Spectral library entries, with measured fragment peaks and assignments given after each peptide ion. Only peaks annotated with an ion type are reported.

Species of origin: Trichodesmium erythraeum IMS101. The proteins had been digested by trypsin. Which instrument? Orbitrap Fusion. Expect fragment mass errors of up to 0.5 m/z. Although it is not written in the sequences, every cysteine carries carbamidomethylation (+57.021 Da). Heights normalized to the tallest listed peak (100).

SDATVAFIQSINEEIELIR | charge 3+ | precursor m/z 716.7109
175.0	39	y1
203.1	22	b2
274.1	23	b3
288.1	18	y2
357.1	49	b4-H2O
401.3	40	y3
402.3	14	y3 M+1
456.2	19	b5-H2O
458.2	16	b9-H2O^2+
527.2	31	b6-H2O
530.3	59	y4
545.3	19	b6
643.4	56	y5
644.2	19	y5 M+1
663.8	19	y11-NH3^2+ or y11-H2O^2+
674.3	19	b7-H2O
772.4	52	y6
787.3	17	b8-H2O
883.4	14	y7-H2O
901.5	45	y7
902.5	28	y7 M+1
998.5	26	y8-NH3
1015.5	100	y8
1016.5	59	y8 M+1
1128.5	22	y9
1129.6	16	y9 M+1
1215.7	83	y10
1216.6	41	y10 M+1
1326.6	20	y11-NH3
1343.8	31	y11
Match confidence: firm

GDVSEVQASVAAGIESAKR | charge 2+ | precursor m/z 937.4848
175.0	21	y1
272.1	21	b3
341.1	20	b4-H2O
461.2	33	y4
470.2	39	b5-H2O
573.2	20	y5-NH3
587.2	20	b6
590.3	20	y5
760.4	50	y7
831.5	95	y8
902.5	100	y9
1001.6	32	y10
1088.6	92	y11
1089.6	67	y11 M+1
1159.6	94	y12
1160.7	51	y12 M+1
1270.7	26	y13-NH3
1287.7	99	y13
1288.7	60	y13 M+1
1386.8	28	y14
Match confidence: firm

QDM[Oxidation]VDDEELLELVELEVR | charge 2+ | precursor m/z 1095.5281
274.2	37	y2
373.1	14	b3-H2O
374.1	100	b3-NH3
375.1	19	b3-NH3 M+1
391.1	27	b3
403.2	22	y3
473.2	20	b4-NH3
516.3	35	y4
588.2	31	b5-NH3
645.3	58	y5
646.3	17	y5 M+1
703.2	20	b6-NH3
744.4	45	y6
745.4	22	y6 M+1
857.5	76	y7
858.5	41	y7 M+1
986.5	70	y8
987.5	45	y8 M+1
1099.6	87	y9
1100.6	51	y9 M+1
1212.7	51	y10
1213.7	39	y10 M+1
1341.7	33	y11
1470.8	21	y12
1471.7	20	y12 M+1
1585.8	23	y13
1586.8	23	y13 M+1
1700.8	20	y14
Match confidence: firm

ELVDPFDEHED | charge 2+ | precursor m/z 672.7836
215.2	100	a2
225.1	16	b2-H2O
243.1	45	b2
324.1	12	b3-H2O
400.2	40	y3
444.6	23	y7^2+
511.2	23	y4-H2O
529.3	27	y4
644.2	29	y5
683.4	12	b6-H2O
791.3	28	y6
888.3	89	y7
889.3	38	y7 M+1
1003.3	19	y8
Match confidence: firm